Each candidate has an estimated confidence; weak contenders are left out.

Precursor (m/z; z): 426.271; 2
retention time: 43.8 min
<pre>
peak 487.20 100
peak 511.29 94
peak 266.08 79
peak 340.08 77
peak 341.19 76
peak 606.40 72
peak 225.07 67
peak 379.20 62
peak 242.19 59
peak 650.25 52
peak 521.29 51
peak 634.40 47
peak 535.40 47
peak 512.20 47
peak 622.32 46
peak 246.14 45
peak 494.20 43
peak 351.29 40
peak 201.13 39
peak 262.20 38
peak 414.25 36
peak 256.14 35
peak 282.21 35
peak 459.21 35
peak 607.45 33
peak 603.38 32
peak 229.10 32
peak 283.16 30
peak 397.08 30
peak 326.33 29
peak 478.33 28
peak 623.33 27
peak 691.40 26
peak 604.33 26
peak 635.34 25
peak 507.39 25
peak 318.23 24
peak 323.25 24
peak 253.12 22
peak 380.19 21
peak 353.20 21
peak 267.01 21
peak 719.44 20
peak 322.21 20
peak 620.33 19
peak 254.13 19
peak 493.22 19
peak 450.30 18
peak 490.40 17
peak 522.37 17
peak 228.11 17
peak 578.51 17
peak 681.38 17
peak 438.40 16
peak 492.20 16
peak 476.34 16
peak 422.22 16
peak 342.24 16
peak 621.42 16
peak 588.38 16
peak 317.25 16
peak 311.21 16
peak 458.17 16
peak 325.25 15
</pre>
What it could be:
#1 LKVPPALN	firm
Modified residues: none; Molecular formula: C40H70N10O10; Bond coverage: 6 of 7; Cleavage: one end was not made by the enzyme; Residues whose order the peaks leave open: L1-K2
Fragment assignments:
y5 511.29
b6 606.40
b2 242.19
b5 535.40
y2 246.14
y4 414.25
b6 13C 607.45
b3-H2O 323.25
b7 719.44
y2-H2O 228.11
b4 438.40
b6-H2O 588.38
y3 317.25

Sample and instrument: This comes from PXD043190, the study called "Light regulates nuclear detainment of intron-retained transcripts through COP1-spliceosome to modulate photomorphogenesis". Sample from Arabidopsis thaliana. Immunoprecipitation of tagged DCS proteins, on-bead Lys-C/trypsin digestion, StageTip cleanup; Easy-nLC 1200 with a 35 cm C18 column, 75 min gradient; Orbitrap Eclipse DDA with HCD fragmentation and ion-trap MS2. Conditions of this sample: genotype: DCS6 overexpression (YFP tag); treatment: immunoprecipitation bait DCS6 (YFP tag). Proteolysis was carried out with trypsin. Peptides were fragmented with HCD. MS2 resolution: low (0.5 m/z tolerance).